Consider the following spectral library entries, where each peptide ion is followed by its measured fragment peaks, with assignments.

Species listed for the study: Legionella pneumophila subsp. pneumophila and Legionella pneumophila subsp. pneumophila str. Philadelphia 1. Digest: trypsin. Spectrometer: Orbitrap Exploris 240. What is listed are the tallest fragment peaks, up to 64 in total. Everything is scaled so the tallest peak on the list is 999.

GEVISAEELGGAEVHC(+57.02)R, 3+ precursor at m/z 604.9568
120.081=57
129.102=61
131.081=95
141.066=138
147.113=43
159.076=490 "a2"
173.092=64 "internal-AE-CO"
173.129=63 "internal-IS-CO"
175.119=94 "y1"
183.113=55 "internal-IS-H2O"
185.165=278 "internal-VI-CO"
187.071=723 "b2"
201.087=122 "internal-AE"
201.122=84 "internal-IS"
213.160=84 "internal-VI"
215.139=48 "internal-EL-CO"
233.164=36
241.085=32
243.134=32 "internal-EL"
254.151=49
258.144=90 "a3"
259.093=164 "internal-EE"
274.103=31
276.166=31
286.139=460 "b3"
288.118=147 "internal-SAE"
288.204=32
330.128=103 "internal-AEE"
335.149=105 "y2"
399.153=49
414.690=32 "y7++"
417.162=178 "internal-SAEE"
443.204=141 "y8++"
472.207=191 "y3"
499.744=118 "y9++"
512.232=36
530.246=67
555.263=56 "y10-H2O++"
564.267=47 "y10++"
564.771=52 "y10++ 13C"
571.277=135 "y4"
619.787=68 "y11-H2O++"
628.786=70 "y11++"
647.339=45
664.305=90 "y12++"
700.318=142 "y5"
707.822=207 "y13++"
746.406=78
747.397=28
759.342=58
764.359=96 "y14++"
771.351=98 "y6"
828.379=274 "y7"
845.481=97
858.418=51
868.372=52 "y8-NH3"
885.398=999 "y8"
958.550=41
998.482=333 "y9"
1127.523=175 "y10"
1129.515=33
1256.573=63 "y11"
1327.614=29 "y12"
1414.653=48
Chance of being right: 99%

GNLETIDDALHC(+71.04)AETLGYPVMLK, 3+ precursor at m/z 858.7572
127.050=138
129.102=100 "y1-H2O"
130.087=50 "y1-NH3"
136.075=155 "Y immonium"
147.113=146 "y1"
155.045=199 "b2-NH3"
169.133=114 "internal-PV-CO"
172.071=999 "b2"
187.143=84 "internal-TI-CO"
197.128=139 "internal-PV"
200.139=55
215.138=129 "internal-TI"
240.134=292
243.134=180 "internal-LE"
257.161=123 "a3"
260.197=164 "y2"
268.129=63 "b3-NH3"
285.155=365 "b3"
301.114=50
326.170=51 "internal-LET-H2O"
328.168=145 "internal-PVM"
344.183=48 "internal-LET"
351.166=48
369.175=133
386.202=73 "a4"
391.238=217 "y3"
397.170=82 "b4-NH3"
414.197=62 "b4"
441.253=55 "internal-PVML"
480.207=64
498.216=90 "b5-NH3"
552.242=59
587.358=672 "y5"
665.325=53
726.306=52
750.424=112 "y6"
766.365=59
766.883=210 "y13++"
807.442=408 "y7"
894.430=50
895.410=60
916.458=85 "y16++"
920.525=144 "y8"
926.368=49
940.417=49
973.972=244 "y17++"
1021.571=160 "y9"
1030.519=156 "y18++"
1031.489=65
1081.043=413 "y19++"
1082.020=172
1122.487=68
1136.567=98 "y20-H2O++"
1140.498=122
1145.563=184 "y20++"
1150.615=107 "y10"
1221.657=180 "y11"
1223.579=53
1395.702=281 "y12"
1411.654=56
1532.746=141 "y13"
1533.771=91
1574.730=87
1703.770=75
Chance of being right: 90%

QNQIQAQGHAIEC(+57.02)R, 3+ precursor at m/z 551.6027
120.081=303
129.102=426
130.086=370
132.080=158
136.076=763
147.113=355
159.092=999
175.119=247 "y1"
183.076=384
187.086=158
197.128=192
199.180=294
200.103=695
209.104=200
225.098=310 "b2-H2O"
226.083=324 "b2-NH3"
243.109=217 "b2"
258.162=164
329.145=406
354.140=354 "b3-NH3"
360.661=144
393.190=172 "y6++"
405.179=222
428.164=339
437.174=161
464.190=148 "y3"
477.217=175 "y8-NH3++"
496.693=145
497.197=158
521.248=340 "y9++"
521.333=171
524.278=189
530.328=176
539.604=177
540.258=180
545.597=607 "p-H2O+++"
576.273=326 "y10-H2O++"
576.770=794 "y10-NH3++"
585.272=220 "y10++"
609.766=148
623.351=209
628.325=198
628.822=227
632.296=150
634.394=165
637.331=303
641.825=193 "y11++"
643.420=153
648.312=481 "y5"
662.401=187
673.799=181
674.311=235
674.992=148
695.331=153
698.333=156
718.858=241
744.852=215
753.864=171 "y13-H2O++"
762.378=160
785.375=167 "y6"
791.443=304
842.397=302 "y7"
875.501=216
970.454=164 "y8"
Chance of being right: 99%